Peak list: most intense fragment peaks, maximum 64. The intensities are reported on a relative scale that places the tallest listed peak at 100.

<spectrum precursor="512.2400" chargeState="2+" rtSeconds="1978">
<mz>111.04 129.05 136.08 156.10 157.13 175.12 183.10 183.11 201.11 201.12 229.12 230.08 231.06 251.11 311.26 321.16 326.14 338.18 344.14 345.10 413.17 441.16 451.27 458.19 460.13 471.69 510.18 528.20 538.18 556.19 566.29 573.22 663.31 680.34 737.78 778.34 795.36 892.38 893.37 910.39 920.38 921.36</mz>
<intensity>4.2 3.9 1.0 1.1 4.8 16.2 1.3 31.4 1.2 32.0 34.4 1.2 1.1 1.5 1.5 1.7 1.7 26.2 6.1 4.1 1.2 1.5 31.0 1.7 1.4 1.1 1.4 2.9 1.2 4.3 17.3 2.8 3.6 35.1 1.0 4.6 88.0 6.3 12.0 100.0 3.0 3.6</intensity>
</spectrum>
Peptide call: IDDNDLYR
Assignment confidence: confident
Matched intensity: 86%
Protein's organism: Homo sapiens
Observed mass: 1022.465 Da
Order taken from the database: none
Ion assignments: 136.08 = imm(Y); 175.12 = y1; 201.12 = a2; 229.12 = b2; 230.08 = int(DN); 231.06 = int(DD); 321.16 = y2-NH3; 326.14 = b3-H2O; 338.18 = y2; 344.14 = b3; 345.10 = int(DDN); 441.16 = b4-NH3; 451.27 = y3; 458.19 = b4; 460.13 = int(DDND); 556.19 = b5-NH3; 566.29 = y4; 663.31 = y5-NH3; 680.34 = y5; 778.34 = y6-NH3; 795.36 = y6; 892.38 = y7-H2O; 893.37 = y7-NH3; 910.39 = y7

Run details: The sample material stems from Homo sapiens. Peptides were fragmented with HCD.